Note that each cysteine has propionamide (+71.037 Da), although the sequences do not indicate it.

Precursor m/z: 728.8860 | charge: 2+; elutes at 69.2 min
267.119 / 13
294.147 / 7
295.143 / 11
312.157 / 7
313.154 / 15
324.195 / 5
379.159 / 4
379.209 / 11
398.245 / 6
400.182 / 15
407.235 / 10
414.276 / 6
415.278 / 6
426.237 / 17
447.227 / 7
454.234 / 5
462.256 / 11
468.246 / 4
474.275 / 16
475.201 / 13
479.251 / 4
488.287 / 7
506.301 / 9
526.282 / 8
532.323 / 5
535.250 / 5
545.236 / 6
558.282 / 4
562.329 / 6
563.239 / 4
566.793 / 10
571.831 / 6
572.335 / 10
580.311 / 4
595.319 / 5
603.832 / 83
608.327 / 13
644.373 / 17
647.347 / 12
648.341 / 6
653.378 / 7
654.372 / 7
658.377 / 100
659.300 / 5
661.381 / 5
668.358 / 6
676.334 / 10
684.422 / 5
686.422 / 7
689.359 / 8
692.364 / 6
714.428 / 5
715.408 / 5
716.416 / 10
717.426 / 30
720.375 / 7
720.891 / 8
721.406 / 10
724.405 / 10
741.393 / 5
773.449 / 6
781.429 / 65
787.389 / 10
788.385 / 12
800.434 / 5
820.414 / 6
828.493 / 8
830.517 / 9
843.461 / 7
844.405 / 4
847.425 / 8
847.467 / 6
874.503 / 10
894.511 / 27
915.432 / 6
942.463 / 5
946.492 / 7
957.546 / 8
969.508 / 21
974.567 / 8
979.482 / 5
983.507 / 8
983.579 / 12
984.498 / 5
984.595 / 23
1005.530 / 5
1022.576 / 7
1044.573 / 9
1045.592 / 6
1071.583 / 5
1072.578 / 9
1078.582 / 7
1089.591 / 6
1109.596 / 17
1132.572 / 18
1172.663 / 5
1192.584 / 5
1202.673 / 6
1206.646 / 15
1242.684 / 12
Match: YSPSQIGAFVLM(+15.99)K
Confidence: 99%
Modified residues: oxidation on M12 | Formula: C67H105N15O19S | Mass error: +9.8 ppm | Intensity explained: 37% | Cleavage: one end was not made by the enzyme | Order taken from the database: M12-K13
Annotated peaks:
603.832  y11^2+
781.429  y7
717.426  y7-CH4SO
894.511  y8
426.237  int(PSQI)
1109.596  y10
1206.646  y11
400.182  int(SPSQ)
647.347  y12^2+
407.235  y3
676.334  b6
724.405  y6
506.301  y4
830.517  y8-CH4SO
653.378  y5
720.375  precursor-NH3^2+
294.147  y2
1022.576  y9
488.287  y4-H2O
545.236  b5-H2O
571.831  y11-CH4SO^2+
659.300  b6-NH3
535.250  a5
595.319  y11-NH3^2+
1005.530  y9-NH3
563.239  b5

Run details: The sample comes from Homo sapiens. Sample conditions: material: cerebral cortex; clinical group: chronic traumatic encephalopathy; extract: sarkosyl-insoluble fraction. enzyme=trypsin. Mass spectrometer: timsTOF Pro.